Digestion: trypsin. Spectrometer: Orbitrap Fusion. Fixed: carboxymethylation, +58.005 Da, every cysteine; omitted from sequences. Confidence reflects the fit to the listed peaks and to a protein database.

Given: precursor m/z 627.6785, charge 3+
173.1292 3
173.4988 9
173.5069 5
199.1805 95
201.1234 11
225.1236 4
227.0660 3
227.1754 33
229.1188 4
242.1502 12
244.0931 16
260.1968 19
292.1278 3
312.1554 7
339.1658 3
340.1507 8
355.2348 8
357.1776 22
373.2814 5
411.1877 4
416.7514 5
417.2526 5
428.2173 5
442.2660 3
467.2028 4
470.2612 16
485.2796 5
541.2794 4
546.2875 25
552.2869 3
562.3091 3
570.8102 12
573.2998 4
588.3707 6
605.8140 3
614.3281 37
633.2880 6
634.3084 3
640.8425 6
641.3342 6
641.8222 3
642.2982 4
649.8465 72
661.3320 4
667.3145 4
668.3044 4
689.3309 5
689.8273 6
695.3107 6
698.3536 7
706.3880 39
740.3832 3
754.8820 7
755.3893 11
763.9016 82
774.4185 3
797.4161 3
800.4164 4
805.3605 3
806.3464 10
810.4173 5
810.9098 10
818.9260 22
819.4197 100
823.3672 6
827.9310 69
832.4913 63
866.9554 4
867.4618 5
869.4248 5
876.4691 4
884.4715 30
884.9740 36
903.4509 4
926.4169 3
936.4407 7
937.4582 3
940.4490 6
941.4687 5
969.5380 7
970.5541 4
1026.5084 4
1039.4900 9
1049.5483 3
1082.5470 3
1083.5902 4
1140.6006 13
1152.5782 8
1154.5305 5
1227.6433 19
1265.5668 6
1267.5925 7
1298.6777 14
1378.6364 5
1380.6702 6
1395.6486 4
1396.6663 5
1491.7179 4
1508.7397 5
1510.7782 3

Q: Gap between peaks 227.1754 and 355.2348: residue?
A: The distance between the peaks is 128.0594, which fits the residue mass of glutamine (Q), 128.0586.

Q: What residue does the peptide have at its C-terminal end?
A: Lysine, K.

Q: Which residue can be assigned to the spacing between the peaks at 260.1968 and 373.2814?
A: With a residue mass of 113.0841, leucine or isoleucine (L/I) matches the gap of 113.0846.

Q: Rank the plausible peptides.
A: ILQDIASGNHPFSQILK
Certainty: high, 99%

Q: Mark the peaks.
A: y2 260.1968; y3 373.2814; y5 588.3707; y7 832.4913; y7++ 416.7514; y8++ 485.2796; y9 1083.5902; y10++ 570.8102; y11 1227.6433; y11++ 614.3281; y12 1298.6777; y12++ 649.8465; y13++ 706.3880; y14++ 763.9016; y15++ 827.9310; y15+++ 552.2869; y16++ 884.4715; b2 227.1754; b3 355.2348; b4 470.2612; b14 1508.7397; b14++ 754.8820; y11-NH3++ 605.8140; y12-H2O++ 640.8425; y12-NH3++ 641.3342; y14-NH3++ 755.3893; y15-H2O++ 818.9260; y15-NH3++ 819.4197; b14-NH3 1491.7179; a2 199.1805; a4 442.2660; internal DI-CO 201.1234; internal DI 229.1188; internal LQ 242.1502; internal QD 244.0931; internal LQD 357.1776; internal QDIA 428.2173; internal PFSQI 573.2998; y7++ iso1 417.2526; y16++ iso1 884.9740